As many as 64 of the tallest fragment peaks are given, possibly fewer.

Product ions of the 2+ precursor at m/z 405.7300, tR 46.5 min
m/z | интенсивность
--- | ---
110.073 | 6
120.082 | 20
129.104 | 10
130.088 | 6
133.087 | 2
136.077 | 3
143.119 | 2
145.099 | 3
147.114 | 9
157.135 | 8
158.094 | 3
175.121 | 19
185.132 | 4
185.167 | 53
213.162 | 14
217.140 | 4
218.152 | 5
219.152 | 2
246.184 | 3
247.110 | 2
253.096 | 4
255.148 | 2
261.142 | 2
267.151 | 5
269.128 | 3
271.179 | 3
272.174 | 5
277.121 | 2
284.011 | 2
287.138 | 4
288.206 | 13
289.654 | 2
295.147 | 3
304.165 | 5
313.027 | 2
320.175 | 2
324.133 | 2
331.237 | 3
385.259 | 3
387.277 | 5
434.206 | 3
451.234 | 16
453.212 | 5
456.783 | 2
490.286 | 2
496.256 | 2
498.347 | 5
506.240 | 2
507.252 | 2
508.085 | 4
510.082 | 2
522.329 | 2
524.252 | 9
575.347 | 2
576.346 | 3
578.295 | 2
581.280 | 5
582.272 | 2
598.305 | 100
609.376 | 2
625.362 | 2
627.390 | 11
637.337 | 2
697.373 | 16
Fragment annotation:
m/z 175.121: y1
m/z 304.165: y2
m/z 451.234: y3
m/z 598.305: y4
m/z 697.373: y5
m/z 213.162: b2
m/z 158.094: y1-NH3
m/z 287.138: y2-NH3
m/z 434.206: y3-NH3
m/z 581.280: y4-NH3
m/z 185.167: a2
m/z 267.151: int FF-CO
m/z 277.121: int FE
m/z 295.147: int FF
m/z 120.082: immonium F
Call: LVFFER (prob. 0.95)
Mods: none
Chemical formula: C40H59N9O9
Precursor mass error: +2.3 ppm
Backbone bonds with an ion: 5 of 5
Measured neutral mass: 809.445 Da
Residues the ladder does not order: none

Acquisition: This one is from Homo sapiens. Digestion was done with trypsin. Fragmented using HCD.